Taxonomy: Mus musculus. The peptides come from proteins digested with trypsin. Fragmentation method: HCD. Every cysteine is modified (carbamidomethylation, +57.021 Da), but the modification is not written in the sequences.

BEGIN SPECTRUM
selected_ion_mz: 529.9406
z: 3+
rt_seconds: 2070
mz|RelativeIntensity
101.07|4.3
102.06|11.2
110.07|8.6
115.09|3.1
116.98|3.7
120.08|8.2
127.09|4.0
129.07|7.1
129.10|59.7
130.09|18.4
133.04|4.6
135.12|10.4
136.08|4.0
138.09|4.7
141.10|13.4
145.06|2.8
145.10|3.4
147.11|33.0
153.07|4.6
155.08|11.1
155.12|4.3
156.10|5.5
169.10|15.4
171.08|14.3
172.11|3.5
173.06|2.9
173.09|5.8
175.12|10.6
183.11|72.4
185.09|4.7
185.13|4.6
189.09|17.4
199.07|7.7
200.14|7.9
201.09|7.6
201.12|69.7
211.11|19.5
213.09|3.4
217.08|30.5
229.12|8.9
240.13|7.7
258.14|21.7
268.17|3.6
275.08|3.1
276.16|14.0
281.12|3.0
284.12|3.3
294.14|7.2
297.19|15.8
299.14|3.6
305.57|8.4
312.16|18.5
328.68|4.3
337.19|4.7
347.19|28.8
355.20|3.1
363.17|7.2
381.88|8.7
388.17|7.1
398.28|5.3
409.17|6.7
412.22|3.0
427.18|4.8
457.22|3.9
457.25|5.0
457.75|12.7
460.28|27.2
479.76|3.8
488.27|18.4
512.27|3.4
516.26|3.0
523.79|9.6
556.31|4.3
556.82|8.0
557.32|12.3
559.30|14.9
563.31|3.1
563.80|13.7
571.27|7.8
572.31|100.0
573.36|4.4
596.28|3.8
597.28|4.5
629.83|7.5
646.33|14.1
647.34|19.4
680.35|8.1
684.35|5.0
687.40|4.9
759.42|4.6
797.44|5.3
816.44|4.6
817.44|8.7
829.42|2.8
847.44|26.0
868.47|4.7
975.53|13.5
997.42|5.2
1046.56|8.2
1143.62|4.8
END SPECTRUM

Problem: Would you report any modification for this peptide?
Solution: The answer is no.

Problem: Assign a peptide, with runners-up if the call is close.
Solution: EVTDPAKCNLLAEK [0.99]

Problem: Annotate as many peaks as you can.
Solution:
147.11 y(1)
276.16 y(2)
347.19 y(3)
460.28 y(4)
573.36 y(5)
687.40 y(6)
847.44 y(7)
975.53 y(8)
488.27 y(8)^2
1046.56 y(9)
523.79 y(9)^2
1143.62 y(10)
572.31 y(10)^2
629.83 y(11)^2
680.35 y(12)^2
229.12 b(2)
129.10 y(1)-H2O
130.09 y(1)-NH3
258.14 y(2)-H2O
829.42 y(7)-H2O
479.76 y(8)-NH3^2
563.31 y(10)-H2O^2
563.80 y(10)-NH3^2
211.11 b(2)-H2O
312.16 b(3)-H2O
427.18 b(4)-H2O
102.06 a(1)
201.12 a(2)
141.10 int PA-CO
169.10 int PA
173.09 int AE-CO
185.09 int DP-CO
185.13 int LA
189.09 int TD-CO
199.07 int TD-H2O
200.14 int AK
201.09 int AE
213.09 int DP
217.08 int TD
275.08 int CN
284.12 int DPA
297.19 int PAK
388.17 int CNL
412.22 int DPAK
457.22 int PAKC
516.26 int KCNL
571.27 int PAKCN
684.35 int PAKCNL
133.04 immonium C(cam)

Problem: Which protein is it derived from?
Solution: Alpha-2-HS-glycoprotein (Ahsg, P29699), residues 212 to 225.

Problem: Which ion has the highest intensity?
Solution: m/z 572.31 is labelled y(10)^2, which refers to the last 10 residues (PAKCNLLAEK), charge 2+.